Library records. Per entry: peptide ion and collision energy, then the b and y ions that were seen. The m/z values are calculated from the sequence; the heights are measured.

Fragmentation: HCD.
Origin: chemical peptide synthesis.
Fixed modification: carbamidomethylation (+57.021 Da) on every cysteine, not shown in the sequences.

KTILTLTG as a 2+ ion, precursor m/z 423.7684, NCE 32
m=177.0870 i=1.00 y2+
m=230.1499 i=0.06 b2+
m=279.1865 i=0.02 b5++
m=290.1711 i=0.03 y3+
m=343.2340 i=0.12 b3+
m=386.2524 i=0.03 b7++
m=456.3181 i=0.19 b4+
m=504.3028 i=0.05 y5+
m=557.3657 i=0.39 b5+
m=670.4498 i=0.38 b6+
m=771.4974 i=0.01 b7+

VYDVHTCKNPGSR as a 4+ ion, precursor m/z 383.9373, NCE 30
m=175.1190 i=0.11 y1+
m=208.6162 i=0.27 y4++
m=262.1510 i=0.04 y2+
m=319.1725 i=0.19 y3+
m=352.8383 i=0.03 y9+++
m=416.2252 i=1.00 y4+
m=424.2034 i=0.03 y11+++
m=460.2244 i=0.08 y8++
m=478.5579 i=0.03 y12+++
m=528.7538 i=0.12 y9++
m=530.2681 i=0.16 y5+
m=578.2880 i=0.05 y10++
m=635.8015 i=0.11 y11++
m=636.2955 i=0.06 b11++
m=658.3631 i=0.03 y6+
m=818.3937 i=0.05 y7+
m=919.4414 i=0.08 y8+

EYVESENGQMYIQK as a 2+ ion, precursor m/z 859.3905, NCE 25
m=147.1128 i=0.22 y1+
m=275.1714 i=0.36 y2+
m=293.1132 i=0.78 b2+
m=388.2554 i=0.38 y3+
m=392.1816 i=0.27 b3+
m=521.2242 i=0.16 b4+
m=551.3188 i=0.37 y4+
m=555.7661 i=0.01 y9++
m=599.2820 i=0.04 y10++
m=608.2562 i=0.06 b5+
m=663.8033 i=0.08 y11++
m=682.3593 i=0.27 y5+
m=713.3376 i=0.22 y12++
m=737.2988 i=0.03 b6+
m=794.8692 i=0.03 y13++
m=810.4178 i=0.09 y6+
m=867.4393 i=0.38 y7+
m=908.3632 i=0.03 b8+
m=981.4822 i=0.49 y8+
m=1036.4218 i=0.05 b9+
m=1110.5248 i=0.29 y9+
m=1167.4623 i=0.06 b10+
m=1197.5569 i=1.00 y10+
m=1326.5995 i=0.83 y11+
m=1330.5256 i=0.06 b11+
m=1425.6678 i=0.23 y12+
m=1443.6096 i=0.05 b12+
m=1571.6682 i=0.02 b13+

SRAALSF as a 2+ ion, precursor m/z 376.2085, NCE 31
m=166.0863 i=1.00 y1+
m=244.1404 i=0.13 b2+
m=253.1183 i=0.21 y2+
m=315.1775 i=0.08 b3+
m=386.2146 i=0.44 b4+
m=499.2987 i=0.46 b5+
m=586.3307 i=0.29 b6+

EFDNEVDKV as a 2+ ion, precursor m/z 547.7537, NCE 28
m=118.0863 i=0.36 y1+
m=246.1812 i=0.55 y2+
m=277.1183 i=0.07 b2+
m=361.2082 i=0.87 y3+
m=460.2766 i=0.63 y4+
m=483.2324 i=0.07 y8++
m=589.3192 i=0.32 y5+
m=635.2308 i=0.09 b5+
m=703.3621 i=0.40 y6+
m=818.3890 i=1.00 y7+
m=965.4575 i=0.12 y8+

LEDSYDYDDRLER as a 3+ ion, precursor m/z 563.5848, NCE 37
m=175.1190 i=1.00 y1+
m=243.1339 i=0.24 b2+
m=287.1770 i=0.39 y4++
m=304.1616 i=0.08 y2+
m=344.6905 i=0.81 y5++
m=358.1609 i=0.06 b3+
m=402.2039 i=0.06 y6++
m=417.2456 i=0.13 y3+
m=483.7356 i=0.72 y7++
m=541.2491 i=0.11 y8++
m=573.3467 i=0.11 y4+
m=622.7808 i=0.14 y9++
m=666.2968 i=0.75 y10++
m=688.3737 i=0.06 y5+
m=723.8102 i=0.64 y11++
m=788.3315 i=0.27 y12++
m=1272.5015 i=0.07 b10+

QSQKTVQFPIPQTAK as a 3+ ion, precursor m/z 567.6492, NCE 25
m=147.1128 i=0.05 y1+
m=216.0979 i=0.03 b2+
m=272.6581 i=0.04 y5++
m=336.6874 i=0.03 b6++
m=377.7265 i=0.39 y7++
m=400.7167 i=0.11 b7++
m=451.2607 i=0.19 y8++
m=474.2509 i=0.16 b8++
m=515.2900 i=0.03 y9++
m=522.7773 i=0.06 b9++
m=544.3090 i=0.66 y5+
m=579.3193 i=0.05 b10++
m=657.3930 i=0.08 y6+
m=672.3675 i=0.05 b6+
m=679.3956 i=0.03 y12++
m=743.4248 i=0.05 y13++
m=754.4457 i=1.00 y7+
m=786.9409 i=0.05 y14++
m=800.4261 i=0.09 b7+
m=901.5142 i=0.20 y8+
m=947.4945 i=0.09 b8+
m=1029.5728 i=0.03 y9+

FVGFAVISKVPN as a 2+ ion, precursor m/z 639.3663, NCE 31
m=133.0608 i=0.03 y1+
m=230.1135 i=1.00 y2+
m=247.1441 i=0.32 b2+
m=304.1656 i=0.30 b3+
m=329.1819 i=0.06 y3+
m=451.2340 i=0.04 b4+
m=457.2769 i=0.06 y4+
m=475.2789 i=0.02 b9++
m=522.2711 i=0.11 b5+
m=544.3090 i=0.16 y5+
m=621.3395 i=0.09 b6+
m=657.3930 i=0.16 y6+
m=734.4236 i=0.04 b7+
m=756.4614 i=0.08 y7+
m=821.4556 i=0.02 b8+
m=827.4985 i=0.08 y8+
m=949.5505 i=0.03 b9+
m=1031.5884 i=0.08 y10+
m=1048.6190 i=0.16 b10+

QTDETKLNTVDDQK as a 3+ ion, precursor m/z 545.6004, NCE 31
m=147.1128 i=0.27 y1+
m=230.1135 i=0.12 b2+
m=275.1714 i=0.81 y2+
m=390.1983 i=0.30 y3+
m=505.2253 i=1.00 y4+
m=516.2538 i=0.03 b9++
m=530.7853 i=0.15 y9++
m=581.3091 i=0.44 y10++
m=604.2937 i=0.56 y5+
m=645.8304 i=0.14 y11++
m=680.8150 i=0.06 b12++
m=703.3439 i=0.44 y12++
m=705.3414 i=0.50 y6+
m=744.8442 i=0.08 b13++
m=753.8677 i=0.24 y13++
m=819.3843 i=0.61 y7+
m=932.4683 i=0.41 y8+

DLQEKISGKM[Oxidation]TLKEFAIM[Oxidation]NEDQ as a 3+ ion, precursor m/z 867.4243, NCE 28
m=147.0764 i=1.00 y1+
m=229.1183 i=0.31 b2+
m=262.1034 i=0.81 y2+
m=357.1768 i=0.38 b3+
m=486.2195 i=0.31 b4+
m=505.1889 i=0.18 y4+
m=614.3144 i=0.11 b5+
m=652.2243 i=0.20 y5+
m=680.8607 i=0.08 b12++
m=727.3985 i=0.39 b6+
m=744.9081 i=0.15 b13++
m=809.4294 i=0.08 b14++
m=814.4305 i=0.19 b7+
m=882.9637 i=0.20 b15++
m=918.4822 i=0.39 b16++
m=975.0242 i=0.45 b17++
m=999.5469 i=0.11 b9+
m=1048.5420 i=0.16 b18++
m=1105.5634 i=0.11 b19++
m=1170.0847 i=0.09 b20++
m=1227.5981 i=0.11 b21++

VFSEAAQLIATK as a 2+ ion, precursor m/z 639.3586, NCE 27
m=147.1128 i=0.05 y1+
m=247.1441 i=0.53 b2+
m=248.1605 i=0.08 y2+
m=319.1976 i=0.27 y3+
m=334.1761 i=0.11 b3+
m=432.2816 i=0.12 y4+
m=463.2187 i=0.03 b4+
m=516.2902 i=0.05 y10++
m=534.2559 i=0.04 b5+
m=545.3657 i=0.09 y5+
m=589.8244 i=0.07 y11++
m=605.2930 i=0.02 b6+
m=673.4243 i=0.13 y6+
m=733.3515 i=0.02 b7+
m=744.4614 i=0.31 y7+
m=815.4985 i=0.33 y8+
m=846.4356 i=0.03 b8+
m=944.5411 i=0.16 y9+
m=959.5197 i=0.02 b9+
m=1031.5731 i=1.00 y10+
m=1178.6416 i=0.08 y11+

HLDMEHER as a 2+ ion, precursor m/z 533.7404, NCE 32
m=175.1190 i=0.13 y1+
m=251.1503 i=0.50 b2+
m=304.1616 i=0.02 y2+
m=351.1554 i=0.01 y5++
m=366.1772 i=0.07 b3+
m=408.6689 i=0.01 y6++
m=441.2205 i=0.13 y3+
m=446.6845 i=0.01 b7++
m=465.2109 i=0.06 y7++
m=497.2177 i=0.02 b4+
m=570.2631 i=0.06 y4+
m=626.2603 i=0.04 b5+
m=701.3035 i=0.30 y5+
m=763.3192 i=0.02 b6+
m=816.3305 i=1.00 y6+
m=892.3618 i=0.03 b7+
m=929.4146 i=0.58 y7+

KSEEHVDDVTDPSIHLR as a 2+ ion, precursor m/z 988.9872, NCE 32
m=175.1190 i=0.11 y1+
m=425.2619 i=0.07 y3+
m=474.2195 i=0.03 b4+
m=611.2784 i=0.15 b5+
m=628.2755 i=0.02 b11++
m=710.3468 i=0.15 b6+
m=722.4308 i=1.00 y6+
m=752.3812 i=0.04 y13++
m=816.9025 i=0.03 y14++
m=825.3737 i=0.09 b7+
m=837.4577 i=0.04 y7+
m=845.3893 i=0.02 b15++
m=881.4238 i=0.03 y15++
m=924.9398 i=0.06 y16++
m=938.5054 i=0.08 y8+
m=940.4007 i=0.11 b8+
m=1037.5739 i=0.09 y9+
m=1039.4691 i=0.07 b9+
m=1152.6007 i=0.10 y10+
m=1255.5437 i=0.29 b11+
m=1267.6277 i=0.26 y11+
m=1366.6962 i=0.15 y12+
m=1503.7550 i=0.07 y13+
m=1552.7125 i=0.02 b14+

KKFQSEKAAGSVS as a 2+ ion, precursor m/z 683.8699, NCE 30
m=205.1183 i=0.07 y2+
m=257.1972 i=0.26 b2+
m=404.2656 i=0.12 b3+
m=474.2691 i=0.07 b8++
m=509.7876 i=0.11 b9++
m=532.3242 i=0.12 b4+
m=538.2984 i=0.10 b10++
m=581.8144 i=0.41 b11++
m=619.3409 i=0.11 y7+
m=619.8224 i=0.31 y12++
m=631.3486 i=1.00 b12++
m=748.3835 i=0.10 y8+
m=835.4156 i=0.10 y9+
m=876.4938 i=0.13 b7+
m=947.5309 i=0.14 b8+
m=963.4742 i=0.09 y10+
m=1018.5680 i=0.15 b9+
m=1110.5426 i=0.28 y11+
m=1238.6376 i=0.09 y12+